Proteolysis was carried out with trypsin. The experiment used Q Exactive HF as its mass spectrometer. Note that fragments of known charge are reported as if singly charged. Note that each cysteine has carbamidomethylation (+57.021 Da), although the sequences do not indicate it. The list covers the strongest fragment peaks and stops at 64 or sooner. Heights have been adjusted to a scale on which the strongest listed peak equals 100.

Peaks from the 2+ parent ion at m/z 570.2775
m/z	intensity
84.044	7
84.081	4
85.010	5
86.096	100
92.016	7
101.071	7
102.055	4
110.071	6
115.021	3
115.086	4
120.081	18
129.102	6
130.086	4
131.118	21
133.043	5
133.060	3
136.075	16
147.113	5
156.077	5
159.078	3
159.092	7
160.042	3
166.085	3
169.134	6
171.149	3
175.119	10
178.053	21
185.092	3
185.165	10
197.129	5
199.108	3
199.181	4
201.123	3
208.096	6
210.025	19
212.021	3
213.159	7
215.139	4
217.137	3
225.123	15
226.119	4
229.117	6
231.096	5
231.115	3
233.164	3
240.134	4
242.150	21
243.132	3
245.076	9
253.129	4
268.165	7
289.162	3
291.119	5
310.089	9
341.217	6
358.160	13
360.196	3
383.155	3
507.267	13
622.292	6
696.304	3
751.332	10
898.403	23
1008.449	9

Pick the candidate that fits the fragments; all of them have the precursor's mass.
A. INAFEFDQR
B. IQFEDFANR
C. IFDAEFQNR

Candidate B.

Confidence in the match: secure, 99%
Fragment ions: y1 at 175.119 | y2 at 289.162 | y3 at 360.196 | y4 at 507.267 | y5 at 622.292 | y6 at 751.332 | y7 at 898.403 | b2 at 242.150 | y8-H2O at 1008.449 | b2-NH3 at 225.123 | int. ED at 245.076 | immonium E-H2O at 84.044 | immonium L/I at 86.096 | immonium Q at 101.071 | immonium E at 102.055 | immonium F at 120.081